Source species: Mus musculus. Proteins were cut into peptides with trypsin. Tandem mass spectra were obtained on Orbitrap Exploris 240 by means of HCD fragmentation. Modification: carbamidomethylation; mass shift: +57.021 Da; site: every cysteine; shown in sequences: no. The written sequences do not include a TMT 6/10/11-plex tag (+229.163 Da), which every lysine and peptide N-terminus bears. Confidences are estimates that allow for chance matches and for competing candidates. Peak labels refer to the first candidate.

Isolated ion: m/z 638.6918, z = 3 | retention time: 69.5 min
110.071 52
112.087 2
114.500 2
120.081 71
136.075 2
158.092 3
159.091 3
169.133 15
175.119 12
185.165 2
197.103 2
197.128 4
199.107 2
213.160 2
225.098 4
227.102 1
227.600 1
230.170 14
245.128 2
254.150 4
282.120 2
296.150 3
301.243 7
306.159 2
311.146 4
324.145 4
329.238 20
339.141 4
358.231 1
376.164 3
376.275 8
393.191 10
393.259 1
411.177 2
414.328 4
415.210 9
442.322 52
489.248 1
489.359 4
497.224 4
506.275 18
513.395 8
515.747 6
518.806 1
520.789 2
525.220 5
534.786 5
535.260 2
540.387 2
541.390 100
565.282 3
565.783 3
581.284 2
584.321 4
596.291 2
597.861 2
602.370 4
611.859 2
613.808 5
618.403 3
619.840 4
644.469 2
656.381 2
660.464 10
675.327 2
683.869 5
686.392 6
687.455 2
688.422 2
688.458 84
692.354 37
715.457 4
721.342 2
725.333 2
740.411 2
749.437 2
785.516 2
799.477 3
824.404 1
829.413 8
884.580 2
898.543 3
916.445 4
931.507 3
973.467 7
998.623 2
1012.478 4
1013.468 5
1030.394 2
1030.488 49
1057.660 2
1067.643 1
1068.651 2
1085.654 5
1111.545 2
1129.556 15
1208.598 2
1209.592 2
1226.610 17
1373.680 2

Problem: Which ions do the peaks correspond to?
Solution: 175.119 y1, 306.159 y2, 393.191 y3, 506.275 y4, 692.354 y5, 829.413 y6, 415.210 y6++, 916.445 y7, 973.467 y8, 1030.488 y9, 515.747 y9++, 1129.556 y10, 565.282 y10++, 1226.610 y11, 613.808 y11++, 1373.680 y12, 329.238 b1, 442.322 b2, 541.390 b3, 688.458 b4, 785.516 b5, 884.580 b6, 998.623 b8, 1085.654 b9, 611.859 b10++, 158.092 y1-NH3, 376.164 y3-NH3, 489.248 y4-NH3, 245.128 y4-NH3++, 675.327 y5-NH3, 1012.478 y9-H2O, 1013.468 y9-NH3, 1111.545 y10-H2O, 1208.598 y11-H2O, 1209.592 y11-NH3, 1067.643 b9-H2O, 301.243 a1, 414.328 a2, 513.395 a3, 660.464 a4, 1057.660 a9, 169.133 internal PV-CO, 185.165 internal LV-CO, 197.103 internal SH-CO, 197.128 internal PV, 213.160 internal LV, 225.098 internal SH, 254.150 internal PVG, 282.120 internal GSH, 296.150 internal HW-CO, 324.145 internal HW, 339.141 internal GGSH, 411.177 internal SHW, 535.260 internal PVGGSH, 110.071 imm. H, 112.087 imm. R-NH3, 120.081 imm. F, 159.091 imm. W, 230.170 cleaved tag, 565.783 y10++ isotope, 1068.651 b9-H2O isotope

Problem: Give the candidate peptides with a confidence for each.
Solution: VLVFPVGGSHWLSMR, 0.99

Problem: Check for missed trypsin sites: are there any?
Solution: Missed cleavages: none.